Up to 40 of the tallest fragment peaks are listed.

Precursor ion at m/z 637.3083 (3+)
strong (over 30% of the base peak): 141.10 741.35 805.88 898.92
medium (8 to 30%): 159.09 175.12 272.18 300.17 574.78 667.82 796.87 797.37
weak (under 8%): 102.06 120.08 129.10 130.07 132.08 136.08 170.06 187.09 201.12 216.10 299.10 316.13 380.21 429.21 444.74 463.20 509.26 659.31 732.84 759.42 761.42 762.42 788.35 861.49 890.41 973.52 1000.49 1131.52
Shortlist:
1. IWEFWMEEGKNRER	confident
Mods: none
Molecular formula: C86H124N24O24S
Theoretical neutral mass: 1908.8941 Da
Intensity explained: 81%
Fragment assignments: {"y12²⁺": 805.88, "y13²⁺": 898.92, "y11²⁺": 741.35, "a2": 272.18, "y10²⁺": 667.82, "b2": 300.17, "y12-NH3²⁺": 797.37, "W immonium": 159.09, "y12-H2O²⁺": 796.87, "y9²⁺": 574.78, "y1": 175.12, "internal WE": 316.13, "b3": 429.21, "y6": 759.42, "y7²⁺": 444.74, "y11-NH3²⁺": 732.84, "F immonium": 120.08, "y8²⁺": 509.26, "internal WEF": 463.20, "y6²⁺": 380.21, "y9-NH3": 1131.52, "y10-NH3²⁺": 659.31, "y8-NH3": 1000.49, "E immonium": 102.06}

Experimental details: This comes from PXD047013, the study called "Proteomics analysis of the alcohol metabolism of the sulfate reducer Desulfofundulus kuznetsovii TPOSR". The sample material stems from Desulfofundulus sp. TPOSR. Experimental condition: strain: TPOSR (DSM 110707); genome: GCF_011393055.1; material: cells; treatment: lactate (20 mM) as electron donor; time: mid-exponential phase. Digestion: trypsin. The mass spectrometer used was Orbitrap Exploris 480, with HCD as the fragmentation method.